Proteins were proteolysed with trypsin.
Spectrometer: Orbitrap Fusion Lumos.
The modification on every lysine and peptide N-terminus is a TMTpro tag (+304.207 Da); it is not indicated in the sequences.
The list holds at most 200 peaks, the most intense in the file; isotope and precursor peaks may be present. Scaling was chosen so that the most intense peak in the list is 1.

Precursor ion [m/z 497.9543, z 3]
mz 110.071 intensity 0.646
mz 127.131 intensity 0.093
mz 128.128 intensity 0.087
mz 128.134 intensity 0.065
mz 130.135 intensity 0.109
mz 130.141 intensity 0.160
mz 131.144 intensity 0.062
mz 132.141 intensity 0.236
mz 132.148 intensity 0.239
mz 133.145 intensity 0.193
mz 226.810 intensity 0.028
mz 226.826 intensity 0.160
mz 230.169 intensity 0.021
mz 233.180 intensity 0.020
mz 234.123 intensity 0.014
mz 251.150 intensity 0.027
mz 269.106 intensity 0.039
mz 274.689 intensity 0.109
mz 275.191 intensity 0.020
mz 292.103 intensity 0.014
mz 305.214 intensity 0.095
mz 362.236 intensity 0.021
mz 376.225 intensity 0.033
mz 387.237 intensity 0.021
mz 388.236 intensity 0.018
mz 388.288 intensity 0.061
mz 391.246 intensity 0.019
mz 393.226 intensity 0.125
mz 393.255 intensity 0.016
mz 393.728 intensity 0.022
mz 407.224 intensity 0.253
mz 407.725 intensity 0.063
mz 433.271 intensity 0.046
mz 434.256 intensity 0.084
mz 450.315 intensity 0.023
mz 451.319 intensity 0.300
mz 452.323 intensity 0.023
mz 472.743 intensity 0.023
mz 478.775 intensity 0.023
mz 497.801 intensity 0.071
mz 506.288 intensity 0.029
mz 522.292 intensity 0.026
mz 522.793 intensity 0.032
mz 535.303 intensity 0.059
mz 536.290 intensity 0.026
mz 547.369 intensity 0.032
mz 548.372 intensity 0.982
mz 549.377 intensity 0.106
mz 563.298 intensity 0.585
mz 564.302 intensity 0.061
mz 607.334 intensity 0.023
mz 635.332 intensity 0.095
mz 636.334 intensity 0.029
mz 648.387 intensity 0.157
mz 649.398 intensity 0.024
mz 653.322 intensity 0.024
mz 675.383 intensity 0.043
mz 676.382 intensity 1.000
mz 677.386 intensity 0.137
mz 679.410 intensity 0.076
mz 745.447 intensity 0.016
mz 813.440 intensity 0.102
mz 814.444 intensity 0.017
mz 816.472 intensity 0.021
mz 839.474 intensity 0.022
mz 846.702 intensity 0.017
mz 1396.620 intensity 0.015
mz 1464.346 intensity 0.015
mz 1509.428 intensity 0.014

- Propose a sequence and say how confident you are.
  EEIHMPK
Est. probability: 0.99

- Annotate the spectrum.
  676.382 b3+, 548.372 y2+, 110.071 imm(H), 563.298 b2+, 451.319 y1+, 407.224 b4++, 132.148 reporter, 132.141 reporter, 133.145 reporter, 130.141 reporter, 648.387 a3+, 677.386 b3+ 13C, 130.135 reporter, 274.689 y2++, 549.377 y2+ 13C, 813.440 b4+, 305.214 intact tag, 127.131 reporter, 128.128 reporter, 434.256 b1+, 679.410 y3+, 128.134 reporter, 407.725 b4++ 13C, 131.144 reporter, 564.302 b2+ 13C, 535.303 a2+, 269.106 int. HM, 251.150 int. IH, 452.323 y1+ 13C, 472.743 b5++, 816.472 y4+, 275.191 y2++ 13C, 814.444 b4+ 13C